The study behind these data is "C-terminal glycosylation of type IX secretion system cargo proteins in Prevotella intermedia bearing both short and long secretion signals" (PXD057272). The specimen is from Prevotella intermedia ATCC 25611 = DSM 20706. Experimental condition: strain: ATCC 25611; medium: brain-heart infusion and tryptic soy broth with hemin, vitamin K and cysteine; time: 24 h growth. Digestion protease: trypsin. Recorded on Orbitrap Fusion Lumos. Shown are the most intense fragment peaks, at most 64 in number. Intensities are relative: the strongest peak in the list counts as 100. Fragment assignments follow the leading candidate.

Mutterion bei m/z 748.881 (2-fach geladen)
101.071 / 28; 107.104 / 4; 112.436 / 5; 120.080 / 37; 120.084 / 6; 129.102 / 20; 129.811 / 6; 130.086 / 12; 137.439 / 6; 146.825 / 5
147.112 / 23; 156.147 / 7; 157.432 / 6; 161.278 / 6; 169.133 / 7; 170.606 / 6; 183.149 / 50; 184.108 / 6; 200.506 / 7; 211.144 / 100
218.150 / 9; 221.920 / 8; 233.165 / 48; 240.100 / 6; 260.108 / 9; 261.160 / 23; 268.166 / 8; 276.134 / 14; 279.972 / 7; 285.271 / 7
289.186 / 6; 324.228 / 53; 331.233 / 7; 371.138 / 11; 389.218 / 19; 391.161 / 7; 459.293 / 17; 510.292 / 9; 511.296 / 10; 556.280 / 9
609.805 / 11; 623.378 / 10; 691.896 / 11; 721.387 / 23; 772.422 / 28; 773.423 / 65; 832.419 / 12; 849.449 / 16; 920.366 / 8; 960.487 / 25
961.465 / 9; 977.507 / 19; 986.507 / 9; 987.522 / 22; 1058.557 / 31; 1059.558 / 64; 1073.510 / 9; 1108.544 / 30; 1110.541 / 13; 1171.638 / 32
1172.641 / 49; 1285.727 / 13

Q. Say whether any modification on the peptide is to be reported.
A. None to report.

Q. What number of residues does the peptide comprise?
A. It contains 12 residues.

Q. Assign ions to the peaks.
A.
y1 +K 147.112
y3 +AL 331.233
y4 +Q 459.293
y6 +FD 721.387
y7 +Q 849.449
y8 +Q 977.507
y9 +M 1108.544
b2 +LF 261.160
b3 +Q 389.218
y1-H2O 129.102
y1-NH3 130.086
y7-NH3 832.419
y10-H2O++ 609.805
a2 233.165
int. QFD 391.161
Q immonium 101.071
F immonium 120.080

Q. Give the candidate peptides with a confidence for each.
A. LFQMQQFDQALK
Confidence: high, 99%
Further peaks fit a co-eluting peptide: LPIIADVPVASEAAK, charge 2, m/z 747.43; its peaks: b2 211.144, y2 218.150, y3 289.186, b3 324.228, b6 623.378, y8 772.422, y10 986.507